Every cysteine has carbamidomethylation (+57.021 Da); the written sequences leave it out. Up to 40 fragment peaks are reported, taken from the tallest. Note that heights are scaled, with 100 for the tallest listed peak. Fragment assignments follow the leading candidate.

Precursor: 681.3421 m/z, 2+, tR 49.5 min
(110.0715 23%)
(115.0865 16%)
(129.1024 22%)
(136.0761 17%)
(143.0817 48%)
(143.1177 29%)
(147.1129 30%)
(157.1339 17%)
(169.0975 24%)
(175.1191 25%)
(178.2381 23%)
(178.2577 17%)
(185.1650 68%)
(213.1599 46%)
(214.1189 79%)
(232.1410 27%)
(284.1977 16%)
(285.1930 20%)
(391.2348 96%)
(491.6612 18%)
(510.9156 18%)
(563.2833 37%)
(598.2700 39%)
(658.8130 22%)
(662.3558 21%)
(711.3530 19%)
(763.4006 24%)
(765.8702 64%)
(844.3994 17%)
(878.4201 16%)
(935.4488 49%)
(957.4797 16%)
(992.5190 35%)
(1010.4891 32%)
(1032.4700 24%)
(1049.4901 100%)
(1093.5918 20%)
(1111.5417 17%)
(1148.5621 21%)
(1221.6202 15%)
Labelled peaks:
* 147.1129 = y1
* 391.2348 = y3
* 563.2833 = y5
* 662.3558 = y6
* 763.4006 = y7
* 878.4201 = y8
* 935.4488 = y9
* 1049.4901 = y10
* 1148.5621 = y11
* 143.0817 = b2
* 214.1189 = b3
* 129.1024 = y1-H2O
* 1032.4700 = y10-NH3
* 115.0865 = a2
Ranking:
1) AAAVNGDTVGDPFK 0.99
Modified residues: none | Molecular formula: C59H92N16O21 | Monoisotopic mass: 1360.6623 Da | Precursor mass error: +5.4 ppm | Explained intensity: 46% | Protein match: Putative K(+)-stimulated pyrophosphate-energized sodium pump 1 (hppA1, Q2RIS7) | Cleavage: one end was not made by the enzyme | Residues the ladder does not order: G10-D11, P12-F13

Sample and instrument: Sample species: Moorella thermoacetica ATCC 39073. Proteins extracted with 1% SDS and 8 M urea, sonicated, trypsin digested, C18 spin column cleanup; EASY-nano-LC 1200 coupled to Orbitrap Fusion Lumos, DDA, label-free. Digestion was done with trypsin. Fragmentation by HCD; spectra measured on Orbitrap Fusion Lumos.